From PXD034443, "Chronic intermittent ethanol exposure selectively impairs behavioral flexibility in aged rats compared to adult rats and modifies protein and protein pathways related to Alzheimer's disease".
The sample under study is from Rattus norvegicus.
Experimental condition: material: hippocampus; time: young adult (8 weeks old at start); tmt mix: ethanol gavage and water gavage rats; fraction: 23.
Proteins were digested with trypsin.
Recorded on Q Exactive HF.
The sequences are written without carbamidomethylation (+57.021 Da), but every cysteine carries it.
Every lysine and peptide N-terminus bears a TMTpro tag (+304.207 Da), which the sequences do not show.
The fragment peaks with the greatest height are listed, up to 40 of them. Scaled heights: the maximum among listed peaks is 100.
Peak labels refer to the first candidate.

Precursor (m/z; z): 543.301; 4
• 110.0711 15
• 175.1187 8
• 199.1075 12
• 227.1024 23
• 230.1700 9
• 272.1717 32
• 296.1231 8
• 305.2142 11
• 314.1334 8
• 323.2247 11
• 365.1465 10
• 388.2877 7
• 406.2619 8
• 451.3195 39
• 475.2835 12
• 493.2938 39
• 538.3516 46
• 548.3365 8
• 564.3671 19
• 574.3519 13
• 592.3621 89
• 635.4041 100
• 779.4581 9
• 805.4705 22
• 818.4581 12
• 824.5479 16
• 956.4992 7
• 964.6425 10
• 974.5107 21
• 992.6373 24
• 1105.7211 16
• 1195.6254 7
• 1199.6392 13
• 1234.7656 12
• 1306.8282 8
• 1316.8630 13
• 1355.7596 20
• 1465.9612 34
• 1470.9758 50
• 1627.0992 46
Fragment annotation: y1 +K 451.32, y2 +S 538.35, y3 +P 635.40, y5 +GS 779.46, b1 +T 406.26, b2 +S 493.29, b3 +V 592.36, b5 +PE 818.46, b2-H2O 475.28, b3-H2O 574.35, b7-H2O 974.51, a3 564.37, int(PE-CO) 199.11, int(PE) 227.10, int(PES-H2O) 296.12, int(PES) 314.13, intact tag 305.21
Match: TSVPESSVAAGTGSPSK (99%)
Modifications: only the fixed ones
Explained intensity: 54%
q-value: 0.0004
Source protein: LIM and calponin homology domains 1 (Limch1, A0A8I5XVC5)
Protein positions: 960-976
Taxon: Rattus norvegicus
Observed mass: 2169.175 Da
Order not shown by the fragments: P4-E5, S6-T12, G13-S14